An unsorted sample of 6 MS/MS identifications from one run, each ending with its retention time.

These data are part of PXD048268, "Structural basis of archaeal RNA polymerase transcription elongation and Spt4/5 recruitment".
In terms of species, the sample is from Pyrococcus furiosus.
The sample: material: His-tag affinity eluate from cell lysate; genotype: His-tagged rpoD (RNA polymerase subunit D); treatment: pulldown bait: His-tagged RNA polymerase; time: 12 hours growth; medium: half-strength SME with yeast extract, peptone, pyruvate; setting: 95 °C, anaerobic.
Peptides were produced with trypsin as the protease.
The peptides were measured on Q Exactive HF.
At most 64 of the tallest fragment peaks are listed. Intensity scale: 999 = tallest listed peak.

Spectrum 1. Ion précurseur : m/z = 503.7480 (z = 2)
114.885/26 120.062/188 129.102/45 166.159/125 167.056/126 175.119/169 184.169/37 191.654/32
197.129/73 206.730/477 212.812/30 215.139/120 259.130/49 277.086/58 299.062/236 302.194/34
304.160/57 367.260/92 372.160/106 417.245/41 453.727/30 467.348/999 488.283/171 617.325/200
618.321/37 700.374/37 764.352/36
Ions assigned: 175.119 is y1 | 304.160 is y2 | 417.245 is y3 | 488.283 is y4 | 617.325 is y5 | 764.352 is y6 | 372.160 is b3-H2O | 215.139 is a2
Candidate sequences:
1. ELM[Oxidation]EAIER (prob. 0.99)
RT (min): 19.8

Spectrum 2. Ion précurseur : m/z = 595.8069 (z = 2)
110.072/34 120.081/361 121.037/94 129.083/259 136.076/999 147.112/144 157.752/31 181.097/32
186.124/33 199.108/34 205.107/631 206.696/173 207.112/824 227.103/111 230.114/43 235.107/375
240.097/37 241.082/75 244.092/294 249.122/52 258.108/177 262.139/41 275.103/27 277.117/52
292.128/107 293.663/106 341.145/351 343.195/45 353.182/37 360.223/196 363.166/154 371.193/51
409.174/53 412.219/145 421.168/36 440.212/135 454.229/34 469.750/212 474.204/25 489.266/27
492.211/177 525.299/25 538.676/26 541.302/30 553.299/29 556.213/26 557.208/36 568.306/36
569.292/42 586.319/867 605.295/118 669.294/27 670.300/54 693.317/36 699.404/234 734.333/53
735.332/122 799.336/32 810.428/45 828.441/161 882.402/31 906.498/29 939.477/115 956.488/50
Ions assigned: 147.112 is y1 | 360.223 is y3 | 489.266 is y4 | 586.319 is y5 | 293.663 is y5++ | 699.404 is y6 | 828.441 is y7 | 235.107 is b2 | 363.166 is b3 | 492.211 is b4 | 605.295 is b5 | 343.195 is y3-NH3 | 568.306 is y5-H2O | 569.292 is y5-NH3 | 810.428 is y7-H2O | 939.477 is y8-NH3 | 469.750 is y8-H2O++ | 207.112 is a2 | 199.108 is internal-PE-CO | 227.103 is internal-PE | 230.114 is internal-QE-CO | 240.097 is internal-QE-H2O | 244.092 is internal-EN | 258.108 is internal-QE | 292.128 is internal-YQ | 341.145 is internal-PEN | 353.182 is internal-QEL-H2O | 371.193 is internal-QEL | 421.168 is internal-YQE | 440.212 is internal-PENV | 454.229 is internal-LPEN | 136.076 is Imm-Y
Candidate sequences:
1. AYQELPENVK (prob. 0.99)
RT (min): 23.0

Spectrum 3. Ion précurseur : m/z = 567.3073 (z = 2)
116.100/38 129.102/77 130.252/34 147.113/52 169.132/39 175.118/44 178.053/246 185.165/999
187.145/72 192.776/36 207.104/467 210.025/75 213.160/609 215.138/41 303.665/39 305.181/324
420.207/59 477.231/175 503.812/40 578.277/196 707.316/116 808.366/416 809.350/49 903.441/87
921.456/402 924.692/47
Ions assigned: 147.113 is y1 | 305.181 is y3 | 420.207 is y4 | 477.231 is y5 | 578.277 is y6 | 707.316 is y7 | 808.366 is y8 | 921.456 is y9 | 213.160 is b2 | 129.102 is y1-H2O | 903.441 is y9-H2O | 185.165 is a2 | 187.145 is internal-IT-CO | 215.138 is internal-IT
Candidate sequences:
1. VIITETGDGTK (prob. 0.99)
RT (min): 20.5

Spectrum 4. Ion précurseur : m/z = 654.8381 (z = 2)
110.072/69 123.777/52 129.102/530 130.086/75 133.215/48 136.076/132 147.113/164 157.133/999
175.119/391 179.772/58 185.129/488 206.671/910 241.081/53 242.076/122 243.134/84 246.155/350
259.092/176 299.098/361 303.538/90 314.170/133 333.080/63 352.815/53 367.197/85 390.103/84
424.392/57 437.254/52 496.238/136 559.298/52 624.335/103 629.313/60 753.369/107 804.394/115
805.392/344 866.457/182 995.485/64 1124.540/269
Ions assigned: 147.113 is y1 | 367.197 is y3 | 496.238 is y4 | 624.335 is y5 | 753.369 is y6 | 866.457 is y7 | 995.485 is y8 | 1124.540 is y9 | 185.129 is b2 | 314.170 is b3 | 129.102 is y1-H2O | 130.086 is y1-NH3 | 157.133 is a2 | 241.081 is internal-EE-H2O | 243.134 is internal-LE | 259.092 is internal-EE | 136.076 is Imm-Y
Candidate sequences:
1. ALEELEKEGYK (prob. 0.99)
RT (min): 22.8

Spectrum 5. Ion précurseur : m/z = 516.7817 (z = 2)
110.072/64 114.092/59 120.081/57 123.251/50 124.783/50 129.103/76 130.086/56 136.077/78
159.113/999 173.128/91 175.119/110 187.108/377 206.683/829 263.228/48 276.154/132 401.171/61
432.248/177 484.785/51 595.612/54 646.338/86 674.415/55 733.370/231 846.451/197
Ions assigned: 276.154 is y2 | 432.248 is y4 | 646.338 is y6 | 733.370 is y7 | 846.451 is y8 | 187.108 is b2 | 129.103 is y1-H2O | 130.086 is y1-NH3 | 159.113 is a2
Candidate sequences:
1. SVLSVDGVEK (prob. 0.99)
RT (min): 26.0

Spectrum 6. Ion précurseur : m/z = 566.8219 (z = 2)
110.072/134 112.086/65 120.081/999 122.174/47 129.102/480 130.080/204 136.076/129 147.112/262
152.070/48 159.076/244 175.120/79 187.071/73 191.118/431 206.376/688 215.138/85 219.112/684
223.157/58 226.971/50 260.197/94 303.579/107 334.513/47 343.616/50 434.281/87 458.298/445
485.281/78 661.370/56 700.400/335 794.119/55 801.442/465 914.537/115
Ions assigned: 147.112 is y1 | 260.197 is y2 | 458.298 is y4 | 700.400 is y7 | 801.442 is y8 | 914.537 is y9 | 219.112 is b2 | 129.102 is y1-H2O | 191.118 is a2 | 159.076 is internal-TG | 215.138 is internal-LT | 120.081 is Imm-F
Candidate sequences:
1. FALTGGQPTLK (prob. 0.99)
RT (min): 31.0